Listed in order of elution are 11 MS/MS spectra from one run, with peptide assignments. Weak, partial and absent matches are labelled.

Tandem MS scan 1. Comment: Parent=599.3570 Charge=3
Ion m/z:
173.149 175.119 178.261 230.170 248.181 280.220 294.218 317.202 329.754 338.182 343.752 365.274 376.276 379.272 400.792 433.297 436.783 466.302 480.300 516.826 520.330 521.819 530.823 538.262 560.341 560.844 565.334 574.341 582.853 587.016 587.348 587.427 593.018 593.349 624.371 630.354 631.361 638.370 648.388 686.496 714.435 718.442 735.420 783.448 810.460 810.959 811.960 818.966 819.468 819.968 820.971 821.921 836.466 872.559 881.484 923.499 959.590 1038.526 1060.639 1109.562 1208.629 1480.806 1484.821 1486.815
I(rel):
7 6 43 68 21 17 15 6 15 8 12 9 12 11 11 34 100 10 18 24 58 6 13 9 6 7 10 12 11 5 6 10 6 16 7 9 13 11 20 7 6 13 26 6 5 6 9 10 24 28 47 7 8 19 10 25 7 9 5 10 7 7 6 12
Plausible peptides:
1. [TMT6plex]-K[TMT6plex]VADSTSQSGK[TMT6plex] at M+1 (0.99)
Modifications: a TMT 6/10/11-plex tag on the N-terminus, a TMT 6/10/11-plex tag on K1 and a TMT 6/10/11-plex tag on K11; Cleavages seen: 10 of 10; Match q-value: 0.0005; From protein: Activating transcription factor 7 interacting protein (Atf7ip, A0A8C2QPH7); Neutral mass: 1795.049 Da (M+1 peak)
Identified fragments: {"376.276": "y1", "433.297": "y2", "520.330": "y3", "648.388": "y4", "735.420": "y5", "836.466": "y6", "923.499": "y7", "1038.526": "y8", "1109.562": "y9", "1208.629": "y10", "587.427": "b1", "294.218": "b1++", "686.496": "b2", "343.752": "b2++", "379.272": "b3++", "872.559": "b4", "436.783": "b4++", "959.590": "b5", "480.300": "b5++", "1060.639": "b6", "530.823": "b6++", "574.341": "b7++", "638.370": "b8++", "631.361": "y4-NH3", "521.819": "b6-H2O++", "565.334": "b7-H2O++", "593.018": "precursor-H2O+++", "593.349": "precursor-NH3+++", "230.170": "tag ion"}

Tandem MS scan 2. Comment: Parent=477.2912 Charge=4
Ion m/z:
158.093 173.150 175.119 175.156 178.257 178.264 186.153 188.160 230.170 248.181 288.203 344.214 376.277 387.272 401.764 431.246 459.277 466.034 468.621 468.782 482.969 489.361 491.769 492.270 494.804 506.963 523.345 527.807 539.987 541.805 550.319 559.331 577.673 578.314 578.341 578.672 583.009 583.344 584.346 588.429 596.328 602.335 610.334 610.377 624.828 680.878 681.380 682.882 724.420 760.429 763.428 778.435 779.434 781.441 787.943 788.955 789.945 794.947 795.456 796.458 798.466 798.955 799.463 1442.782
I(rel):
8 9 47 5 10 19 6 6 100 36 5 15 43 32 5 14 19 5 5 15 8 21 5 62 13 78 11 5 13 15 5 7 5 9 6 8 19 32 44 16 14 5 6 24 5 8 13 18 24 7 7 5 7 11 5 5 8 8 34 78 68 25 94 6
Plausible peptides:
1. [TMT6plex]-TNK[TMT6plex]DEK[TMT6plex]DVLR at M+1 (0.99)
Modifications: a TMT 6/10/11-plex tag on the N-terminus, a TMT 6/10/11-plex tag on K3 and a TMT 6/10/11-plex tag on K6; Cleavages seen: 6 of 9; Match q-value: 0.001; From protein: Nucleolar protein 1 (Nop2, G3GUM9); Neutral mass: 1905.136 Da (M+1 peak)
Identified fragments: {"175.119": "y1", "288.203": "y2", "387.272": "y3", "494.804": "y6++", "401.764": "b3++", "459.277": "b4++", "468.621": "b6+++", "506.963": "b7+++", "539.987": "b8+++", "158.093": "y1-NH3", "230.170": "tag ion"}

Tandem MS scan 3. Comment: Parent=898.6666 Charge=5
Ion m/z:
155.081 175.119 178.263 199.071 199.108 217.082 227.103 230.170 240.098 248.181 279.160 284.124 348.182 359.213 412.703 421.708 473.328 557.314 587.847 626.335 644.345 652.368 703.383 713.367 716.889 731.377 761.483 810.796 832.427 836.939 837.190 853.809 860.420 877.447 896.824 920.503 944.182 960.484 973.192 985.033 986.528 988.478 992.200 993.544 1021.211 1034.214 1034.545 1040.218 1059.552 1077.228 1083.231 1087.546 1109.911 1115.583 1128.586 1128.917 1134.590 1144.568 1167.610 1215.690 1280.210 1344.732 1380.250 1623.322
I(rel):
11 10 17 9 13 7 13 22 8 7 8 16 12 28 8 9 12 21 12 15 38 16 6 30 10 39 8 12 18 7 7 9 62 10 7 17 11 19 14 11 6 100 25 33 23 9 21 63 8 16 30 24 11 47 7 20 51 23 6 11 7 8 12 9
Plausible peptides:
1. [TMT6plex]-EPTSSEQVGPEGSGSAAEESK[TMT6plex]PILTEEERQEQTK[TMT6plex]R at M+1 (0.99)
Modifications: a TMT 6/10/11-plex tag on the N-terminus, a TMT 6/10/11-plex tag on K21 and a TMT 6/10/11-plex tag on K34; Cleavages seen: 24 of 34; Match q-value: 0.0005; From protein: UBX domain-containing protein 1 (LOC113830638, A0A061IF88); Neutral mass: 4488.297 Da (M+1 peak)
Identified fragments: {"175.119": "y1", "761.483": "y4", "587.847": "y7++", "652.368": "y8++", "716.889": "y9++", "993.544": "y14++", "1215.690": "y16++", "810.796": "y16+++", "1280.210": "y17++", "853.809": "y17+++", "1344.732": "y18++", "896.824": "y18+++", "1380.250": "y19++", "920.503": "y19+++", "944.182": "y20+++", "973.192": "y21+++", "992.200": "y22+++", "1021.211": "y23+++", "1040.218": "y24+++", "1083.231": "y25+++", "1115.583": "y26+++", "1134.590": "y27+++", "1167.610": "y28+++", "359.213": "b1", "557.314": "b3", "644.345": "b4", "731.377": "b5", "860.420": "b6", "988.478": "b7", "1087.546": "b8", "1144.568": "b9", "985.033": "y14-NH3++", "626.335": "b4-H2O", "713.367": "b5-H2O", "703.383": "a5", "832.427": "a6", "960.484": "a7", "1059.552": "a8", "155.081": "internal GP", "199.071": "internal SE-H2O", "199.108": "internal PT", "217.082": "internal SE", "227.103": "internal PE", "284.124": "internal GPE", "230.170": "tag ion"}

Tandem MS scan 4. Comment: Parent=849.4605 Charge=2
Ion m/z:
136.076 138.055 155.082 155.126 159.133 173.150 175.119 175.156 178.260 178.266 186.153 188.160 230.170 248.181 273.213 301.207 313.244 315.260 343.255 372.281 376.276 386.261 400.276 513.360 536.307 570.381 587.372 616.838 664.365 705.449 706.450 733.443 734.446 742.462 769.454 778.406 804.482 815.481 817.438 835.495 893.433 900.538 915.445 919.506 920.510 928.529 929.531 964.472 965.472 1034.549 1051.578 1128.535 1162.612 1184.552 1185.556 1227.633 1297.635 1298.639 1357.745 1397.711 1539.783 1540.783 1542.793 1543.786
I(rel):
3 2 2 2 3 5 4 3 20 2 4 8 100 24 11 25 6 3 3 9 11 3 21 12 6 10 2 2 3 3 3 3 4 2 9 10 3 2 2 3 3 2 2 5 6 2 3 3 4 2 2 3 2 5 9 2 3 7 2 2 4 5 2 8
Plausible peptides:
1. [TMT6plex]-AVLGYADNQC[Carbamidomethyl]K[TMT6plex] at M+1 (0.99)
Modifications: a TMT 6/10/11-plex tag on the N-terminus, carbamidomethylation on C10 and a TMT 6/10/11-plex tag on K11; Cleavages seen: 10 of 10; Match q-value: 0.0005; From protein: Glyoxalase domain-containing protein 4 (Glod4, G3HTG9); Neutral mass: 1696.906 Da (M+1 peak)
Identified fragments: {"376.276": "y1", "536.307": "y2", "664.365": "y3", "778.406": "y4", "893.433": "y5", "964.472": "y6", "1184.552": "y8", "1297.635": "y9", "301.207": "b1", "400.276": "b2", "513.360": "b3", "570.381": "b4", "733.443": "b5", "804.482": "b6", "919.506": "b7", "273.213": "a1", "372.281": "a2", "705.449": "a5", "136.076": "imm Y", "230.170": "tag ion", "706.450": "a5 13C", "734.446": "b5 13C", "920.510": "b7 13C", "965.472": "y6 13C", "1185.556": "y8 13C", "1298.639": "y9 13C"}

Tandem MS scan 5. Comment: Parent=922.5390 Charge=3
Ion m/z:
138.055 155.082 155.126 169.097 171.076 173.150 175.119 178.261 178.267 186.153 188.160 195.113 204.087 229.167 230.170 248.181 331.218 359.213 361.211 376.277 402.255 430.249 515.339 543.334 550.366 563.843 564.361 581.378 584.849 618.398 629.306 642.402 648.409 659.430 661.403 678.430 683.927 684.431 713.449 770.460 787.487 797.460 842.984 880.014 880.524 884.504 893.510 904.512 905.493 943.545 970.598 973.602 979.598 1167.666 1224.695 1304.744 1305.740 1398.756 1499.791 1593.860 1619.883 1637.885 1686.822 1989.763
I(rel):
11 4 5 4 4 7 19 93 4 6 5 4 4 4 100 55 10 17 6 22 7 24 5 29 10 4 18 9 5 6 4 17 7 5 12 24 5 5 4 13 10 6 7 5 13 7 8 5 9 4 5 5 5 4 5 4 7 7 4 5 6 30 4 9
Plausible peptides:
1. [TMT6plex]-EAIVQK[TMT6plex]PAASSGSTVTTPPPLVR at M+1 (0.99)
Modifications: a TMT 6/10/11-plex tag on the N-terminus and a TMT 6/10/11-plex tag on K6; Cleavages seen: 16 of 22; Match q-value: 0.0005; Neutral mass: 2764.595 Da (M+1 peak)
Identified fragments: {"175.119": "y1", "581.378": "y5", "678.430": "y6", "880.524": "y8", "979.598": "y9", "1167.666": "y11", "1224.695": "y12", "1398.756": "y14", "1637.885": "y17", "359.213": "b1", "430.249": "b2", "543.334": "b3", "642.402": "b4", "770.460": "b5", "564.361": "b6++", "648.409": "b8++", "683.927": "b9++", "842.984": "b13++", "893.510": "b14++", "661.403": "y6-NH3", "1619.883": "y17-H2O", "884.504": "b14-H2O++", "331.218": "a1", "402.255": "a2", "515.339": "a3", "230.170": "tag ion", "684.431": "b9++ 13C"}

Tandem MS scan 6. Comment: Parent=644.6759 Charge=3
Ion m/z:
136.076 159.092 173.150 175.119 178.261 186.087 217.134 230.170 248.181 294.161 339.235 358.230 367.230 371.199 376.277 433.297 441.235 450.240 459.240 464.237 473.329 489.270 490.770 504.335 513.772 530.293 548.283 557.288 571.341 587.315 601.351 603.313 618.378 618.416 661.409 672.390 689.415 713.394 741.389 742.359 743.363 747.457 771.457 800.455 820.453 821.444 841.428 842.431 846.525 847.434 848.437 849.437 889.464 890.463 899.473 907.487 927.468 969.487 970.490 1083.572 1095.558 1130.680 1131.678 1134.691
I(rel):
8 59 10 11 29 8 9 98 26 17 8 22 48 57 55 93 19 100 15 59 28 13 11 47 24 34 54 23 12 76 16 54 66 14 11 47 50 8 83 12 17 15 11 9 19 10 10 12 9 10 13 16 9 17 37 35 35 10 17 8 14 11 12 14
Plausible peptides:
1. [TMT6plex]-QMNPFIQVTSHQNR at M+3 (0.80)
Neutral mass: 1931.006 Da (M+3 peak)
Identified fragments: {"175.119": "y1", "742.359": "y6", "841.428": "y7", "969.487": "y8", "358.230": "b1", "489.270": "b2", "603.313": "b3", "847.434": "b5", "230.170": "tag ion", "743.363": "y6 13C", "842.431": "y7 13C", "848.437": "b5 13C", "849.437": "b5 13C2", "970.490": "y8 13C"}

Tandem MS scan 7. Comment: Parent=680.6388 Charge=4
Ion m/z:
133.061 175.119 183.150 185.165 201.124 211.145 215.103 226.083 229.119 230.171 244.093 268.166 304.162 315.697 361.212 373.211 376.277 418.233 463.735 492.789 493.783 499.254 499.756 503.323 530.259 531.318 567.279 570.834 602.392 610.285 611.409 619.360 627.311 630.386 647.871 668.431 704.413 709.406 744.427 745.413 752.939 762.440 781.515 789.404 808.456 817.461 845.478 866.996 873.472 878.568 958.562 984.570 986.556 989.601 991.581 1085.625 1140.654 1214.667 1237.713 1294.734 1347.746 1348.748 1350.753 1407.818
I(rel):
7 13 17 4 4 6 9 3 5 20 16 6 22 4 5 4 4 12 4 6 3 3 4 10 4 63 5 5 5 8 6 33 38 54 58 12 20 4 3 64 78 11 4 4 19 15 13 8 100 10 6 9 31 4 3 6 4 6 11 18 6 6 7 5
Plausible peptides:
1. [TMT6plex]-MGLVDQLVEPLGPGVK[TMT6plex]PPEER at M+1 (0.99)
Modifications: a TMT 6/10/11-plex tag on the N-terminus and a TMT 6/10/11-plex tag on K16; Cleavages seen: 18 of 20; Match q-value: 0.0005; From protein: Trifunctional enzyme subunit alpha, mitochondrial (Hadha, G3GXQ3); Neutral mass: 2718.526 Da (M+1 peak)
Identified fragments: {"175.119": "y1", "304.162": "y2", "530.259": "y4", "627.311": "y5", "984.570": "y6", "492.789": "y6++", "1140.654": "y8", "570.834": "y8++", "1237.713": "y9", "619.360": "y9++", "1294.734": "y10", "647.871": "y10++", "1407.818": "y11", "704.413": "y11++", "752.939": "y12++", "817.461": "y13++", "866.996": "y14++", "361.212": "b1", "418.233": "b2", "531.318": "b3", "630.386": "b4", "745.413": "b5", "873.472": "b6", "986.556": "b7", "1085.625": "b8", "1214.667": "b9", "610.285": "y5-NH3", "744.427": "y12-NH3++", "808.456": "y13-H2O++", "503.323": "a3", "602.392": "a4", "845.478": "a6", "958.562": "a7", "183.150": "internal PL-CO", "201.124": "internal VE-CO", "211.145": "internal PL", "215.103": "internal VD", "229.119": "internal VE", "244.093": "internal DQ", "268.166": "internal PLG", "611.409": "internal PGVK[TMT6plex]", "230.171": "tag ion"}

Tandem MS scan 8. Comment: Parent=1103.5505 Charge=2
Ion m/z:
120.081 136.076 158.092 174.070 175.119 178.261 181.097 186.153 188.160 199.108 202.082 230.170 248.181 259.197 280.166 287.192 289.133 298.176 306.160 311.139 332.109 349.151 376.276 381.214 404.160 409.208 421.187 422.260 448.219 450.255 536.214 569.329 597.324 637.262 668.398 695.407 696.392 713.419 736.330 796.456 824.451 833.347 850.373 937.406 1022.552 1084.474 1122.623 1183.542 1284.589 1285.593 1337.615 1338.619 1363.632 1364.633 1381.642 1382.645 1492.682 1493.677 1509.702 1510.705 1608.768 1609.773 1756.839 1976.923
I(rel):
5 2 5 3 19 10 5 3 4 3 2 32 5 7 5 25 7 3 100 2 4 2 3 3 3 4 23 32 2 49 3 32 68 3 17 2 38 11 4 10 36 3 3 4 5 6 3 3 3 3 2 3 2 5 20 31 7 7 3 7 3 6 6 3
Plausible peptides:
1. [TMT6plex]-GYFVQPTVFSNVTDDMR at M+1 (0.99)
Modifications: a TMT 6/10/11-plex tag on the N-terminus; Cleavages seen: 16 of 16; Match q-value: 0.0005; Neutral mass: 2205.086 Da (M+1 peak)
Identified fragments: {"175.119": "y1", "306.160": "y2", "421.187": "y3", "536.214": "y4", "637.262": "y5", "736.330": "y6", "850.373": "y7", "937.406": "y8", "1084.474": "y9", "1183.542": "y10", "1284.589": "y11", "1381.642": "y12", "1509.702": "y13", "1608.768": "y14", "287.192": "b1", "450.255": "b2", "597.324": "b3", "696.392": "b4", "824.451": "b5", "1022.552": "b7", "158.092": "y1-NH3", "289.133": "y2-NH3", "404.160": "y3-NH3", "833.347": "y7-NH3", "1363.632": "y12-H2O", "1492.682": "y13-NH3", "259.197": "a1", "422.260": "a2", "569.329": "a3", "668.398": "a4", "796.456": "a5", "181.097": "internal PT-H2O", "199.108": "internal PT", "202.082": "internal SN", "280.166": "internal PTV-H2O", "298.176": "internal PTV", "311.139": "internal YF", "332.109": "internal TDD", "349.151": "internal FSN", "448.219": "internal VFSN", "120.081": "imm F", "136.076": "imm Y", "230.170": "tag ion", "1285.593": "y11 13C", "1364.633": "y12-H2O 13C", "1382.645": "y12 13C", "1493.677": "y13-NH3 13C", "1510.705": "y13 13C", "1609.773": "y14 13C"}

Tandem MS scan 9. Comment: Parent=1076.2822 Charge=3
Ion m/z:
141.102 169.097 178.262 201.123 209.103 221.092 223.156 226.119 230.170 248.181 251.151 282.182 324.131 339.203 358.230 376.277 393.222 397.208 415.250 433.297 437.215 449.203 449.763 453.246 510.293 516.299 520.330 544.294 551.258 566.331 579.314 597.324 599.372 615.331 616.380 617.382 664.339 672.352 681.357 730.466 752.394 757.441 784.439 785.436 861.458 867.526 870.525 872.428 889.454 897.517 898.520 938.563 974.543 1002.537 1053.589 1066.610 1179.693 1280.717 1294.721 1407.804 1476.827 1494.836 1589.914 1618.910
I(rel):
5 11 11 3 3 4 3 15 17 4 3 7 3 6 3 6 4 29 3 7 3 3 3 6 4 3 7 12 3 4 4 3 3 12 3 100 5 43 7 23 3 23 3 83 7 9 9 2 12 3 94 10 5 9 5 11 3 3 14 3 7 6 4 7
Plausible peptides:
1. [TMT6plex]-GAGEAGLLPALDLSIPQLNLDAHLPSGK[TMT6plex] at M+1 (0.99)
Modifications: a TMT 6/10/11-plex tag on the N-terminus and a TMT 6/10/11-plex tag on K28; Cleavages seen: 22 of 27; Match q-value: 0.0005; Neutral mass: 3225.825 Da (M+1 peak)
Identified fragments: {"376.277": "y1", "433.297": "y2", "520.330": "y3", "617.382": "y4", "730.466": "y5", "867.526": "y6", "938.563": "y7", "1053.589": "y8", "1280.717": "y10", "1618.910": "y13", "358.230": "b2", "415.250": "b3", "544.294": "b4", "615.331": "b5", "672.352": "b6", "785.436": "b7", "898.520": "b8", "1066.610": "b10", "1179.693": "b11", "1294.721": "b12", "1407.804": "b13", "1494.836": "b14", "599.372": "y4-H2O", "597.324": "b5-H2O", "1476.827": "b14-H2O", "1589.914": "b15-H2O", "516.299": "a4", "757.441": "a7", "870.525": "a8", "141.102": "internal PA-CO", "169.097": "internal PA", "201.123": "internal LS", "209.103": "internal AH", "223.156": "internal HL-CO", "226.119": "internal PQ", "251.151": "internal HL", "282.182": "internal LPA", "324.131": "internal DAH", "339.203": "internal IPQ", "397.208": "internal PALD", "437.215": "internal LDAH", "453.246": "internal PQLN", "510.293": "internal PALDL", "566.331": "internal PQLNL", "681.357": "internal PQLNLD", "230.170": "tag ion"}

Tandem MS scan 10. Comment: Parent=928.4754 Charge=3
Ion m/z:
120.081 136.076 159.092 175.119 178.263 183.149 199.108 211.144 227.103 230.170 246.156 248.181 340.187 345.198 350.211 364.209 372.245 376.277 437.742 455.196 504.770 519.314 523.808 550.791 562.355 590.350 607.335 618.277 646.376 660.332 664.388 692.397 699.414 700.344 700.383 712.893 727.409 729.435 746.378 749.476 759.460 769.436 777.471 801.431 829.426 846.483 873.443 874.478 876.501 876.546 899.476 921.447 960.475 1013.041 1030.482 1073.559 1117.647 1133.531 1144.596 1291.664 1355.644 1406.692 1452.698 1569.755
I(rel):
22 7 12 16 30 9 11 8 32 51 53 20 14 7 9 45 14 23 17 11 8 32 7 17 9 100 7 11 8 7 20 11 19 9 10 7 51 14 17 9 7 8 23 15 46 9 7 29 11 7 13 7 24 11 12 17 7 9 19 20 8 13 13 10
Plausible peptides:
1. [TMT6plex]-AAFAHFPELYDFALSNVAEVDAR at M+1 (0.99)
Modifications: a TMT 6/10/11-plex tag on the N-terminus; Cleavages seen: 16 of 22; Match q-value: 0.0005; Neutral mass: 2782.404 Da (M+1 peak)
Identified fragments: {"175.119": "y1", "246.156": "y2", "660.332": "y6", "873.443": "y8", "960.475": "y9", "1073.559": "y10", "1144.596": "y11", "1291.664": "y12", "1406.692": "y13", "1569.755": "y14", "372.245": "b2", "519.314": "b3", "590.350": "b4", "727.409": "b5", "364.209": "b5++", "874.478": "b6", "437.742": "b6++", "550.791": "b8++", "607.335": "b9++", "746.378": "b11++", "562.355": "a4", "699.414": "a5", "846.483": "a6", "199.108": "internal PE-CO", "227.103": "internal PE", "340.187": "internal PEL", "618.277": "internal PELYD", "120.081": "imm F", "136.076": "imm Y", "230.170": "tag ion"}

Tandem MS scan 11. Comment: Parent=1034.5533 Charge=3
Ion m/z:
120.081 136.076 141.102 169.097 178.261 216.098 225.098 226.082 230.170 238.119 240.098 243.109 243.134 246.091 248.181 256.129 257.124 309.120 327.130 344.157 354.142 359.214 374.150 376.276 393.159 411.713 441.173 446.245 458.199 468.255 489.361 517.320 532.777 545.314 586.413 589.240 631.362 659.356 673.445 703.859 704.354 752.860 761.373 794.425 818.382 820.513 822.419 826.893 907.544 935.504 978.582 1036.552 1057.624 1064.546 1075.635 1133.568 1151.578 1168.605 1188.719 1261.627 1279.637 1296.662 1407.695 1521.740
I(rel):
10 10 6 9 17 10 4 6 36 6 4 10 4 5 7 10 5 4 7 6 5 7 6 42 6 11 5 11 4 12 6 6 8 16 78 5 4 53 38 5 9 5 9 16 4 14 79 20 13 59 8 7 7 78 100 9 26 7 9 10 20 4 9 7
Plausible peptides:
1. [TMT6plex]-ESVNYLESQQNMFLIPASFSPLK[TMT6plex] at M+1 (0.99)
Modifications: a TMT 6/10/11-plex tag on the N-terminus and a TMT 6/10/11-plex tag on K23; Cleavages seen: 20 of 22; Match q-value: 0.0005; Neutral mass: 3100.638 Da (M+1 peak)
Identified fragments: {"376.276": "y1", "489.361": "y2", "586.413": "y3", "673.445": "y4", "820.513": "y5", "907.544": "y6", "978.582": "y7", "1075.635": "y8", "1188.719": "y9", "359.214": "b1", "446.245": "b2", "545.314": "b3", "659.356": "b4", "822.419": "b5", "935.504": "b6", "1064.546": "b7", "1151.578": "b8", "1279.637": "b9", "1407.695": "b10", "1521.740": "b11", "1057.624": "y8-H2O", "1133.568": "b8-H2O", "1261.627": "b9-H2O", "517.320": "a3", "631.362": "a4", "794.425": "a5", "1036.552": "a7", "141.102": "internal PA-CO", "169.097": "internal PA", "216.098": "internal SQ", "238.119": "internal PAS-H2O", "243.109": "internal QN", "243.134": "internal LE", "246.091": "internal NM", "256.129": "internal PAS", "257.124": "internal QQ", "344.157": "internal SQQ", "374.150": "internal QNM", "393.159": "internal NMF", "458.199": "internal SQQN", "120.081": "imm F", "136.076": "imm Y", "230.170": "tag ion"}

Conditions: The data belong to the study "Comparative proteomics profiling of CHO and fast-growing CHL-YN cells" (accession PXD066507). Origin (species): Cricetulus griseus. Protein cleavage by trypsin. Spectra were recorded on Orbitrap Fusion Lumos using HCD fragmentation.